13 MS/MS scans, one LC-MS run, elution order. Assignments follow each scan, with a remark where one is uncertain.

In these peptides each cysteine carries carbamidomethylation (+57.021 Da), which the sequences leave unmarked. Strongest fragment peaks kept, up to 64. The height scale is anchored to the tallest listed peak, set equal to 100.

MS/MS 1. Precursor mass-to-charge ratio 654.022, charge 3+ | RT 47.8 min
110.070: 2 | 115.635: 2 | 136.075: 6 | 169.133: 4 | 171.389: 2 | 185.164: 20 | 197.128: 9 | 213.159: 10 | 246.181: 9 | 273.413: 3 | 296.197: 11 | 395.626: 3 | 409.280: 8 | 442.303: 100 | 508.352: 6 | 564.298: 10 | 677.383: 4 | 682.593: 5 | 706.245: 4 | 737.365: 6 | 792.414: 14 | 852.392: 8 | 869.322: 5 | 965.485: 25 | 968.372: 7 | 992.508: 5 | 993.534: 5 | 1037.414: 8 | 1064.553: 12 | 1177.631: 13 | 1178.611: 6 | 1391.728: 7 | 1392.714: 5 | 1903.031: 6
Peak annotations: 737.365 y7 | 852.392 y8 +D | 965.485 y9 +I | 1064.553 y10 +V | 1177.631 y11 +L | 1391.728 y13 +DV | 213.159 b2 +LV | 185.164 a2 | 110.070 imm. H
Match: LVEAGVDVLVIDTAHGHSK
ID confidence: fairly confident
Alternative assignments: nothing close

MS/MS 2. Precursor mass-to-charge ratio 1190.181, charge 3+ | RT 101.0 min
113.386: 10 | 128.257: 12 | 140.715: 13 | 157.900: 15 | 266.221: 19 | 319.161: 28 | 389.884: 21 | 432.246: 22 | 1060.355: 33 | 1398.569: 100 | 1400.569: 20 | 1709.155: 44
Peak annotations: 319.161 y3 +DGK | 432.246 y4 +I | 1398.569 y12
Match: SQDTFVPSICYNESM[Oxidation]GPIQTCDTCTVEIDGK
ID confidence: tentative
Alternative assignments: nothing close

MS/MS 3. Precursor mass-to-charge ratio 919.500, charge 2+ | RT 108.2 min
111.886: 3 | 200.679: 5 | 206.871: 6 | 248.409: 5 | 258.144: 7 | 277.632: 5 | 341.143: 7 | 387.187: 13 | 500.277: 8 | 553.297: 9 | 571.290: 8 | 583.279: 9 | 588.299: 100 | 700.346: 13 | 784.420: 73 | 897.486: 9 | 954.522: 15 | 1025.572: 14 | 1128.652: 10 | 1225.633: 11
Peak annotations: 588.299 y5 | 784.420 y7 +PV | 954.522 y9 +GI | 1025.572 y10 +A | 258.144 b3 +SAV | 387.187 b4 +E | 500.277 b5 +I | 700.346 b7 +AE | 553.297 b6-H2O | 341.143 internal PEN
Match: SAVEIAELAGIPVPENTK
ID confidence: fairly confident
Alternative assignments: nothing close

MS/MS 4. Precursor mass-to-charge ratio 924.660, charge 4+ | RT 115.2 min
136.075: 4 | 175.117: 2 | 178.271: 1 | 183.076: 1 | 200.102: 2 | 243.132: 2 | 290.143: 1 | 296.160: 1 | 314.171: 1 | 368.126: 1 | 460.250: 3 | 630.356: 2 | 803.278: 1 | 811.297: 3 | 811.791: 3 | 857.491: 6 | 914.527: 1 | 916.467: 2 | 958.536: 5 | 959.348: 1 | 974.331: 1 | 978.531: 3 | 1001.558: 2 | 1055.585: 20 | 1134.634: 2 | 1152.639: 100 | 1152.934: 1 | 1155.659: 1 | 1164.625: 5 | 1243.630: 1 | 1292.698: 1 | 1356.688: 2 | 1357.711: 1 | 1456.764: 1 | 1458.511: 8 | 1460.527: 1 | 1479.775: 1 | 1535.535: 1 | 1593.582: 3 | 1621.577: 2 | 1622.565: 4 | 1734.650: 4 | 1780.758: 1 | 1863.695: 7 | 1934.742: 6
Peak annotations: 175.117 y1 +R | 290.143 y2 +D | 460.250 y4 +GI | 630.356 y6 +GI | 857.491 y9 +GGL | 958.536 y10 +T | 1055.585 y11 +P | 1152.639 y12 +P | 1356.688 y14 +GM[Oxidation] | 200.102 b2 +AQ | 1458.511 b13 | 1621.577 b14 +Y | 811.297 b14^2+ | 1734.650 b15 +I | 1863.695 b16 +E | 1934.742 b17 +A | 1134.634 y12-H2O | 1292.698 y14-CH4SO | 183.076 b2-NH3 | 959.348 b17-NH3^2+ | 1593.582 a14 | 243.132 internal IE | 296.160 internal PPT | 314.171 internal IEA | 368.126 internal YGM[Oxidation] | 136.075 imm. Y
Match: AQGNDEAHEM[Oxidation]DEDYIEALEYGM[Oxidation]PPTGGLGIGIDR
ID confidence: fairly confident
Alternative assignments: nothing close

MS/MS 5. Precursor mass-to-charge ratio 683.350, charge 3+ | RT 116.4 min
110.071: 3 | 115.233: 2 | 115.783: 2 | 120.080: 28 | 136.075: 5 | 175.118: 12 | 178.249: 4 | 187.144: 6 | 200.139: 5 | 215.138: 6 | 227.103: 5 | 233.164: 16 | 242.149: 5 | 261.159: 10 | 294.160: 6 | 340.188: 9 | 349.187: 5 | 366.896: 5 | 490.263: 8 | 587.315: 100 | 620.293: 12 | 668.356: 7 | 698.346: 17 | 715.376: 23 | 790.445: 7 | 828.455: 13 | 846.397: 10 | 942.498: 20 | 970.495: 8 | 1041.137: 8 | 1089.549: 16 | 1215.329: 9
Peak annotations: 175.118 y1 +R | 490.263 y4 +SLD | 587.315 y5 +P | 294.160 y5^2+ | 715.376 y6 +Q | 828.455 y7 +I | 942.498 y8 +N | 1089.549 y9 +F | 261.159 b2 +FI | 620.293 b5 +EET | 846.397 b7 +PE | 698.346 y6-NH3 | 349.187 y6-H2O^2+ | 233.164 a2 | 227.103 internal PE | 242.149 internal IQ | 340.188 internal PEL | 120.080 imm. F
Match: FIEETPELFNIQPSLDR
ID confidence: confident
Alternative assignments: nothing close

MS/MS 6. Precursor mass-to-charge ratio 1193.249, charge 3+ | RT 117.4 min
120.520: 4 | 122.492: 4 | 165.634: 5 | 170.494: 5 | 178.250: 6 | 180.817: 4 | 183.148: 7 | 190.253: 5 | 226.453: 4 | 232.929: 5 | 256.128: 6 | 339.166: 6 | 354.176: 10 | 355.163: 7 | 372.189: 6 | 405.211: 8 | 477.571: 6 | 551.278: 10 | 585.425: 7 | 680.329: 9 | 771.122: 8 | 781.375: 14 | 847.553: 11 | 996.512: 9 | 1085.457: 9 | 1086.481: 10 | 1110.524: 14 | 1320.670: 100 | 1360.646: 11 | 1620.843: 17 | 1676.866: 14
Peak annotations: 551.278 y4 | 680.329 y5 +E | 781.375 y6 +T | 1110.524 y9 +DTI | 1320.670 y11 +PI | 1676.866 y15 | 372.189 b4 | 405.211 y3-NH3 | 354.176 b4-H2O | 355.163 b4-NH3 | 1086.481 b10-NH3 | 256.128 internal GPT
Match: QTAAQFGDFHVMVNNAGLGPTTPIDTITEEQFK
ID confidence: tentative
Alternative assignments: nothing close

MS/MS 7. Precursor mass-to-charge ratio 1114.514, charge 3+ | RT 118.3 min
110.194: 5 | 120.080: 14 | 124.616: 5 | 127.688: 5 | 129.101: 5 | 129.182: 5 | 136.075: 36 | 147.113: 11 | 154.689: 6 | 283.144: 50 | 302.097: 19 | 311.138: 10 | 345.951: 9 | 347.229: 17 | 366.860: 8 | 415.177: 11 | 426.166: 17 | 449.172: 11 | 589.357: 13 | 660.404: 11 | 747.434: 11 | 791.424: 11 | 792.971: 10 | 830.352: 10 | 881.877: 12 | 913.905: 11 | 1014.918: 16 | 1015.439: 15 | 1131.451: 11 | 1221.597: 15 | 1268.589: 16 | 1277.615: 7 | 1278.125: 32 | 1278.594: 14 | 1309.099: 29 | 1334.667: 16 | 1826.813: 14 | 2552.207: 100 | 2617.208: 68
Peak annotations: 147.113 y1 +K | 347.229 y3 +TV | 589.357 y5 +LE | 791.424 y7 +MA | 2617.208 y23 | 1309.099 y23^2+ | 311.138 b2 +YF | 426.166 b3 +D | 129.101 y1-H2O | 283.144 a2 | 302.097 internal DGE | 120.080 imm. F | 136.075 imm. Y
Match: YFDGELPAYQGPLHELDEEM[Oxidation]EAMALETVK
ID confidence: fairly confident
Alternative assignments: YFDGELPAYQGPLHELDEEMEAM[Oxidation]ALETVK (doubtful)

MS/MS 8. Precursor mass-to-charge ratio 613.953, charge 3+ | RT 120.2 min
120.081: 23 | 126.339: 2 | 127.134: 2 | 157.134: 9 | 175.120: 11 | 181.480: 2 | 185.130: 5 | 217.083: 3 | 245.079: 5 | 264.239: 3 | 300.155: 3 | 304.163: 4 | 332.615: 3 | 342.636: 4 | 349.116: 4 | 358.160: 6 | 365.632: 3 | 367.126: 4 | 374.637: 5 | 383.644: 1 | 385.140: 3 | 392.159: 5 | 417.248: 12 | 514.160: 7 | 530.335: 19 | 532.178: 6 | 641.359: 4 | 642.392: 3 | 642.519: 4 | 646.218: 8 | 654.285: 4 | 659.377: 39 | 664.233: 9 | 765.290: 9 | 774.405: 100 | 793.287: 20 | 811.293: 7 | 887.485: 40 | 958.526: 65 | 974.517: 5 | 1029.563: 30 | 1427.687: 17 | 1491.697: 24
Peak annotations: 175.120 y1 +R | 304.163 y2 +E | 417.248 y3 +L | 530.335 y4 +L | 659.377 y5 +E | 774.405 y6 +D | 887.485 y7 +I | 958.526 y8 +A | 1029.563 y9 +A | 245.079 b2 +ED | 664.233 b6 | 811.293 b7 +F | 641.359 y5-H2O | 385.140 b4-H2O | 532.178 b5-H2O | 646.218 b6-H2O | 793.287 b7-H2O | 217.083 a2 | 157.134 internal AI-CO | 185.130 internal AI | 300.155 internal AID | 358.160 internal IDE | 120.081 imm. F
Match: EDASM[Oxidation]NFAAIDELLER
ID confidence: confident
Alternative assignments: nothing close

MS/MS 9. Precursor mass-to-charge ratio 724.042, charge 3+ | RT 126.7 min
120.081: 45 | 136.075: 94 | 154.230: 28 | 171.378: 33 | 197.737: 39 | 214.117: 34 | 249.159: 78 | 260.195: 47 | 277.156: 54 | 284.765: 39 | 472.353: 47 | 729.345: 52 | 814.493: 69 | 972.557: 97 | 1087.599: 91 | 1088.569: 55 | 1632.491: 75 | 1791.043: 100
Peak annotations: 260.195 y2 +LK | 472.353 y4 +LV | 814.493 y7 +DNL | 972.557 y9 +GT | 1087.599 y10 +D | 277.156 b2 +YL | 249.159 a2 | 214.117 internal VN | 120.081 imm. F | 136.075 imm. Y
Match: YLMDSFVNIDGTDNLLVLK
ID confidence: fairly confident
Alternative assignments: nothing close

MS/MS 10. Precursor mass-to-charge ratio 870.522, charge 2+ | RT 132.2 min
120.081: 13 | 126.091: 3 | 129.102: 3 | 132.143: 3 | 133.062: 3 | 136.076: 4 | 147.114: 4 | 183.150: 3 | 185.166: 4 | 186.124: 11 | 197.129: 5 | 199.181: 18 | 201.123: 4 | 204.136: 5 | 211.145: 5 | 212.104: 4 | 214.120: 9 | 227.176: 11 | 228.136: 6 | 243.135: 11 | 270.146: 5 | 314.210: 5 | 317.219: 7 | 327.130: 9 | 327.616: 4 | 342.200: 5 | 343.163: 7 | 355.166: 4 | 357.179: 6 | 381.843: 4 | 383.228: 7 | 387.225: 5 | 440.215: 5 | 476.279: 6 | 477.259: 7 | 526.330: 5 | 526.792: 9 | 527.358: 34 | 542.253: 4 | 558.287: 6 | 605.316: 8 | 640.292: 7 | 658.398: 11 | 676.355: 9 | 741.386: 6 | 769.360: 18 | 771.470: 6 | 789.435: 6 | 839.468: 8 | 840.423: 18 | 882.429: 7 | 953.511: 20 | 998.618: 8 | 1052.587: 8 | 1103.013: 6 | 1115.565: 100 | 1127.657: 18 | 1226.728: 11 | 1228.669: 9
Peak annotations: 147.114 y1 +K | 204.136 y2 +G | 317.219 y3 +I | 527.358 y5 +PL | 658.398 y6 +M | 998.618 y9 +NII | 1127.657 y10 +E | 1226.728 y11 +V | 227.176 b2 +II | 314.210 b3 +S | 129.102 y1-H2O | 186.124 y2-H2O | 383.228 b4-H2O | 199.181 a2 | 343.163 internal VEN | 357.179 internal ENI | 387.225 internal SSLV
Match: IISSLVENIIMPLIGK
ID confidence: confident
Alternative assignments: nothing close

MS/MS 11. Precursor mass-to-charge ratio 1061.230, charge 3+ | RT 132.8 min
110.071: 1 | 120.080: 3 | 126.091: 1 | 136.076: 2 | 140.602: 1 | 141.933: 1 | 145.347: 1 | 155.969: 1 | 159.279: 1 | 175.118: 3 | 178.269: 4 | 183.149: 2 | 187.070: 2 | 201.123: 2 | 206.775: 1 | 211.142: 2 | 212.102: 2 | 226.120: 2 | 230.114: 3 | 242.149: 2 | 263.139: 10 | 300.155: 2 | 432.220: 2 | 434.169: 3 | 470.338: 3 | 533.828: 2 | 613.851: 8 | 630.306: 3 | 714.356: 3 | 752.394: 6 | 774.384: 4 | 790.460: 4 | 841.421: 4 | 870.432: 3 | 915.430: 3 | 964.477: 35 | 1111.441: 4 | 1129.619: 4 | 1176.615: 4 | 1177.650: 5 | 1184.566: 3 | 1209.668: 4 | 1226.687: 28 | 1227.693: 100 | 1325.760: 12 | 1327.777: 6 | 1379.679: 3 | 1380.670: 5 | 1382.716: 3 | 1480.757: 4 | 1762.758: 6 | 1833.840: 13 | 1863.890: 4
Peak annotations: 175.118 y1 +R | 790.460 y7 | 1129.619 y10 +PIE | 1226.687 y11 +P | 613.851 y11^2+ | 1325.760 y12 +V | 434.169 b4 | 774.384 b8 | 1382.716 b14 | 1209.668 y11-NH3 | 1480.757 y29-NH3^2+ | 870.432 b9-NH3 | 242.149 internal IAG | 300.155 internal DIA | 120.080 imm. F
Match: FGNDIAGVIVEPVAGNM[Oxidation]GVVPPIEGFLQGLR
ID confidence: fairly confident
Alternative assignments: nothing close

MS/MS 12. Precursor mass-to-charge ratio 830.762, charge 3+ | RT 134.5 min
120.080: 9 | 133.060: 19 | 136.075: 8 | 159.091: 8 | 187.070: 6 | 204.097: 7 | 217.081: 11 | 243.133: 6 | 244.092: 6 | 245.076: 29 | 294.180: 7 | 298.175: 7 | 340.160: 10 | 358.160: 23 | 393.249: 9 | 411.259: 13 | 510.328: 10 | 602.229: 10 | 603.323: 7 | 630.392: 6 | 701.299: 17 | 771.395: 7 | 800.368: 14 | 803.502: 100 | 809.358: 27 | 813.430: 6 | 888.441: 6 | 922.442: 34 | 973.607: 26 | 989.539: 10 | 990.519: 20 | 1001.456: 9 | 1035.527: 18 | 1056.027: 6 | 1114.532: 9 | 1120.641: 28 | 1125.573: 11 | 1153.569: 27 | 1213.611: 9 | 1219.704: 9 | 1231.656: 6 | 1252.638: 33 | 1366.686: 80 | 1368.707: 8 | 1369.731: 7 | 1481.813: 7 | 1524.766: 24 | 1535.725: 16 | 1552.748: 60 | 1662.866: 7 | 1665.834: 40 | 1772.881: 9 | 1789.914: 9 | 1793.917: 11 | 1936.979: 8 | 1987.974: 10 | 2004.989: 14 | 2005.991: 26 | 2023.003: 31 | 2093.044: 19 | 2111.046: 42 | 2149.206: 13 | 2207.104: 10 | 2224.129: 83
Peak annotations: 294.180 y2 +FK | 393.249 y3 +V | 803.502 y7 | 973.607 y9 +GI | 1120.641 y10 +M[Oxidation] | 1219.704 y11 +V | 245.076 b2 +DE | 358.160 b3 +L | 602.229 b5 +ED | 701.299 b6 +V | 800.368 b7 +V | 217.081 a2 | 298.175 internal IPS | 411.259 internal IPSL | 510.328 internal PSLLV | 120.080 imm. F
Match: DELEDVVVENEVM[Oxidation]GIPSLLVFK
ID confidence: confident
Alternative assignments: nothing close

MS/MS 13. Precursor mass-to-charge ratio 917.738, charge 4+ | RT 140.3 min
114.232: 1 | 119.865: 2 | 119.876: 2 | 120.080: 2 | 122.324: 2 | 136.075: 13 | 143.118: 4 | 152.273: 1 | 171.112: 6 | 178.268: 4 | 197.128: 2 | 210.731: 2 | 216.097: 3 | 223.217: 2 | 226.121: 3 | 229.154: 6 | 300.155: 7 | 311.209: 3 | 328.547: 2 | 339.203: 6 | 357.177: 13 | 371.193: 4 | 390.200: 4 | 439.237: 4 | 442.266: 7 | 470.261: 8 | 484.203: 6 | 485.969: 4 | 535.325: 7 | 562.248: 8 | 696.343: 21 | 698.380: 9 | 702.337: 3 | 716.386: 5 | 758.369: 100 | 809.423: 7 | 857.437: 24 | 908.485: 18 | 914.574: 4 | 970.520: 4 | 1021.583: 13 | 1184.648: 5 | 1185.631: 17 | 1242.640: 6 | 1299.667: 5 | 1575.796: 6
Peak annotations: 390.200 y3 +DQK | 562.248 y5 +GD | 758.369 y7 +PV | 857.437 y8 +V | 970.520 y9 +I | 1299.667 y12 +NTN | 1575.796 y14 +LY | 171.112 b2 +AV | 300.155 b3 +E | 357.177 b4 +G | 470.261 b5 +I | 143.118 a2 | 442.266 a5 | 197.128 internal VP | 216.097 internal NT | 339.203 internal GIPA | 371.193 internal AADI | 439.237 internal PPLM | 484.203 internal PVGDD | 136.075 imm. Y
Match: AVEGIPAGLLTYPPLMAADIVLYNTNIVPVGDDQK
ID confidence: fairly confident
Alternative assignments: nothing close

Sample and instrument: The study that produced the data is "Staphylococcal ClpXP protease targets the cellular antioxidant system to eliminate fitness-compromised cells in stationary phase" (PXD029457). Organism of origin: Staphylococcus aureus. The proteins had been digested by trypsin. Instrument of acquisition: Orbitrap Fusion Lumos.